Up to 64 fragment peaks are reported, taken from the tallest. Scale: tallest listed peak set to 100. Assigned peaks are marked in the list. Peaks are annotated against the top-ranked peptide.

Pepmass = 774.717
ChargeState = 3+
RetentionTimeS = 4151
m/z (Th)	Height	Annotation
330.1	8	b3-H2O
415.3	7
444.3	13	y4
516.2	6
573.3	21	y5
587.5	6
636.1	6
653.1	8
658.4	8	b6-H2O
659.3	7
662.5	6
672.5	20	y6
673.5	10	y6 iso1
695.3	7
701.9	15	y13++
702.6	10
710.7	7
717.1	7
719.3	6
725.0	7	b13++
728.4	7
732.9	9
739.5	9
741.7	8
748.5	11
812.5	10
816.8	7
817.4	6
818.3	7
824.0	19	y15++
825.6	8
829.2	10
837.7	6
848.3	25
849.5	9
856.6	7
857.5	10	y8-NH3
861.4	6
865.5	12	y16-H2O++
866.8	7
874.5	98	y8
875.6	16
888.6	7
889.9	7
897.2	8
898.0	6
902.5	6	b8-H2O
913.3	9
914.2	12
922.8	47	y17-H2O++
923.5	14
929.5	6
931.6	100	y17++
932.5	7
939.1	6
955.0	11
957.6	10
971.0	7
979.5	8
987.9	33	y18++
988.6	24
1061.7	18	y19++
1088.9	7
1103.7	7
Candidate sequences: {"EAFLNTEDKGDS[Formyl]LDSVEALIK": 0.45, "EAFLNTEDKGDSLDS[Formyl]VEALIK": 0.30, "EAFLNTEDK[Formyl]GDSLDSVEALIK": 0.05}
The fragments leave the site open.

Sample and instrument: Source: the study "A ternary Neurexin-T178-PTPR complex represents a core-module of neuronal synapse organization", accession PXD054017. The study's record names Mus musculus and Rattus norvegicus. The sample: material: brain membrane fraction; treatment: control IgG affinity purification; method: Orbitrap Elite, CID top10. Digested with trypsin. Fragmentation mode: CID. Fragments were measured at unit resolution, so match them within 0.5 m/z.